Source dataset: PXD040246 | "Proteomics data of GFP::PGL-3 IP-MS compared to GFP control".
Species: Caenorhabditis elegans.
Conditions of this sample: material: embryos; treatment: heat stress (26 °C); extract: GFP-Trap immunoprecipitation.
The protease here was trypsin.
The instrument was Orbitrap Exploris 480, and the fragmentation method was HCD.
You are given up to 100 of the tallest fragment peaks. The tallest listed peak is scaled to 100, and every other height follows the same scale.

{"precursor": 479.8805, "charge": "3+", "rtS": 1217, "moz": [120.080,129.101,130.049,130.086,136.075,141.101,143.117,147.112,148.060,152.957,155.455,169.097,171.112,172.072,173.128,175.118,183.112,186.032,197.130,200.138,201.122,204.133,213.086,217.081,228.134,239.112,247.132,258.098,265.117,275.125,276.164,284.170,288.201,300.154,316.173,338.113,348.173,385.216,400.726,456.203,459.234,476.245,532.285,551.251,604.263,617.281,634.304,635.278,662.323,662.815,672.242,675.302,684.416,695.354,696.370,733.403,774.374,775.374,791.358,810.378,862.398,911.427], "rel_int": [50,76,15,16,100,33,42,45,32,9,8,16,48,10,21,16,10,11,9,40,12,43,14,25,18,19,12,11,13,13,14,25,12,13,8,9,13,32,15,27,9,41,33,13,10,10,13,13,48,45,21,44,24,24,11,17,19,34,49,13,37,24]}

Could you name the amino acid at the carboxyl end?
Lysine, K.

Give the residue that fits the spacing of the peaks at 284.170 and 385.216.
Taking the difference yields 101.046, in agreement with threonine (T), residue mass 101.048.

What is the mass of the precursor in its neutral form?
By the relation M = (m/z − 1.00728) × 3, M is 1436.620 Da.

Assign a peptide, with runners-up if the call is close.
APDENTDYFTHK
ID confidence: 99%
Next best: -

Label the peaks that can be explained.
* 147.112 = y1 +K
* 284.170 = y2 +H
* 385.216 = y3 +T
* 532.285 = y4 +F
* 695.354 = y5 +Y
* 348.173 = y5++
* 810.378 = y6 +D
* 911.427 = y7 +T
* 635.278 = y10++ +DEN
* 456.203 = y11+++ +P
* 169.097 = b2 +AP
* 129.101 = y1-H2O
* 130.086 = y1-NH3
* 141.101 = a2
* 672.242 = internal-PDENTD
* 120.080 = F immonium
* 136.075 = Y immonium